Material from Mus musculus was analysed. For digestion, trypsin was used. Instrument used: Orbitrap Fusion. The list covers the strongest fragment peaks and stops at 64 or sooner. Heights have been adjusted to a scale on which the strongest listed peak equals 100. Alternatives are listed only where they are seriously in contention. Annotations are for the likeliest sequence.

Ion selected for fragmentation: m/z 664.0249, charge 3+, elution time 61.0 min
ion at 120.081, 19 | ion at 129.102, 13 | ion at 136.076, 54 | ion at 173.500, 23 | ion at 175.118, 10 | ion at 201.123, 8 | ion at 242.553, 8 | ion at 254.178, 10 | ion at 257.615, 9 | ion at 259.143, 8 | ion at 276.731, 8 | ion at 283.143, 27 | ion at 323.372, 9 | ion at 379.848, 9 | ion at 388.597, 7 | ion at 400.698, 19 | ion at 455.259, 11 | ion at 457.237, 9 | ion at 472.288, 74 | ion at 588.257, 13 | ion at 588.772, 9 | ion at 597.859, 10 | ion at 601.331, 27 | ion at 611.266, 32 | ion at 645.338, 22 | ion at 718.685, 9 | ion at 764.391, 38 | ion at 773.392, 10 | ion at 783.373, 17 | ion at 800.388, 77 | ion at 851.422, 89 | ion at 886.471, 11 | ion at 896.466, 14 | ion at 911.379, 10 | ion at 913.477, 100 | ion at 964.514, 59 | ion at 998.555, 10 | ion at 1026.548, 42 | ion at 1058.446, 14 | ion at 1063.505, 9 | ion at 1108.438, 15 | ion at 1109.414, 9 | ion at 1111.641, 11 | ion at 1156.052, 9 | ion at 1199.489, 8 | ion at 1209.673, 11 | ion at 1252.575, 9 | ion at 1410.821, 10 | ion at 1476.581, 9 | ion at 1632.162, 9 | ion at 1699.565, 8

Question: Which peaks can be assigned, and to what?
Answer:
175.118 → y1
472.288 → y4
601.331 → y5
764.391 → y6
851.422 → y7
964.514 → y8
800.388 → b7
400.698 → b7++
913.477 → b8
457.237 → b8++
1026.548 → b9
259.143 → y2-NH3
455.259 → y4-NH3
773.392 → y13-NH3++
783.373 → b7-NH3
998.555 → a9
201.123 → int(LS)
136.076 → imm Y

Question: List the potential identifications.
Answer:
- TLRGQEDLILSYEPVTR - 99%

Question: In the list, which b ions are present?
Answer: b7, b8 and b9.

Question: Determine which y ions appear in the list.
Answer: y1, y4, y5, y6, y7 and y8.

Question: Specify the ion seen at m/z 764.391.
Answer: Ion y6 is the peak at m/z 764.391: the last 6 residues (YEPVTR), charge 1+.

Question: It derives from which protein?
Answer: Disks large homolog 2 (Dlg2, Q91XM9), residues 640 to 656.